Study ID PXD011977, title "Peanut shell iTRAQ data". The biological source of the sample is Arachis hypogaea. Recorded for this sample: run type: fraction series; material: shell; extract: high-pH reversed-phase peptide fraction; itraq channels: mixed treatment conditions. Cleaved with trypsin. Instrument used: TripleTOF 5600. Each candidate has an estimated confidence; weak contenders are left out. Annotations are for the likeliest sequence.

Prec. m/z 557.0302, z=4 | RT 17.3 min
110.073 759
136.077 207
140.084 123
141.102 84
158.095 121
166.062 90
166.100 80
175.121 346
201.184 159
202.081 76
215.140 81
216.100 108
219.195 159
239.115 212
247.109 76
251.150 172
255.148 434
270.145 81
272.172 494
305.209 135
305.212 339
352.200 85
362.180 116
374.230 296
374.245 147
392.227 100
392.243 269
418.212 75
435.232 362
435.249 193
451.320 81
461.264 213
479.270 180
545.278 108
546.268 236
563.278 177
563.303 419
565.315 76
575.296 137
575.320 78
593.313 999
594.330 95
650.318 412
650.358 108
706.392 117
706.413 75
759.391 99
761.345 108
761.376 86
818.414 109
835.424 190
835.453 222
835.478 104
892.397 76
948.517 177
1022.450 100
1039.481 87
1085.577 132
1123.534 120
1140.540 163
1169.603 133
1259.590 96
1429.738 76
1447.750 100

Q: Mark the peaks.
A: 110.073 = immonium H, 136.077 = immonium Y, 158.095 = y1-NH3, 175.121 = y1, 202.081 = internal-SN, 239.115 = internal-HT, 251.150 = internal-IH, 255.148 = y2-NH3, 272.172 = y2, 305.212 = intact tag, 392.243 = b1, 418.212 = y3-NH3, 435.232 = y3, 461.264 = b2-H2O, 479.270 = b2, 545.278 = y4-H2O, 546.268 = y4-NH3, 563.303 = y4, 565.315 = a3, 575.320 = b3-H2O, 593.313 = b3, 650.318 = y5, 706.413 = b4, 761.345 = y6-NH3, 818.414 = b5-NH3, 835.453 = b5, 948.517 = b6, 1022.450 = y8-NH3, 1039.481 = y8, 1085.577 = b7, 1123.534 = y9-NH3, 1140.540 = y9, 1169.603 = b8-NH3, 1259.590 = y10-H2O, 1429.738 = b10-H2O, 1447.750 = b10

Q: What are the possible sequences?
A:
- [iTRAQ8plex]-SSNIEIHTFNQSQYPR	99%

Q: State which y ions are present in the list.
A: y1, y2, y3, y4, y5, y8 and y9.

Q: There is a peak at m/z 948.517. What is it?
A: m/z 948.517 is assigned as b6, that is, the first 6 residues (SSNIEI), charge 1+.